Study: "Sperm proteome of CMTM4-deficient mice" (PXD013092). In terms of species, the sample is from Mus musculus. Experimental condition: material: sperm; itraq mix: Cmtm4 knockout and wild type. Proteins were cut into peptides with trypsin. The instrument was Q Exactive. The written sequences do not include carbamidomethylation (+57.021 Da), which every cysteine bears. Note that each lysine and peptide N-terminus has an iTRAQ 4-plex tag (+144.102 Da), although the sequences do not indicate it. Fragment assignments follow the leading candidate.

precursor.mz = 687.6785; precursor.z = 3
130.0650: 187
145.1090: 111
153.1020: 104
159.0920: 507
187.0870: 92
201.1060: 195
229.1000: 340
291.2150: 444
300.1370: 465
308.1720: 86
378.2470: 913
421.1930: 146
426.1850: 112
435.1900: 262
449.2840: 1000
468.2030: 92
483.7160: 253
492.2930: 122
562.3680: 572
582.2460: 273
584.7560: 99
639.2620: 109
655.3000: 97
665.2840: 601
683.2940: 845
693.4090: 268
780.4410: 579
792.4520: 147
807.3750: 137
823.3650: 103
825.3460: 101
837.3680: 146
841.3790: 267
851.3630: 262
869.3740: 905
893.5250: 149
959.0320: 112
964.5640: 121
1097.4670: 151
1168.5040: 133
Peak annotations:
  291.22 y1 +K
  378.25 y2 +S
  449.28 y3 +A
  562.37 y4 +L
  693.41 y5 +M
  780.44 y6 +S
  893.53 y7 +I
  964.56 y8 +A
  308.17 b1 +Y
  468.20 b2 +C
  582.25 b3 +N
  683.29 b4 +T
  869.37 b5 +W
  1097.47 b7 +PM
  1168.50 b8 +A
  665.28 b4-H2O
  851.36 b5-H2O
  655.30 a4
  841.38 a5
  201.11 int PM-CO
  229.10 int PM
  300.14 int PMA
  159.09 imm W
  145.11 cleaved tag
Top candidate: YCNTWPMAISMLASK
Reliability: 99%
Modifications: only the fixed ones
Calculated monoisotopic mass: 2060.0137 Da
Error: -0.0 ppm
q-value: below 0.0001
Protein: Sorbitol dehydrogenase (Sord, Q64442)
Position in protein: 300-314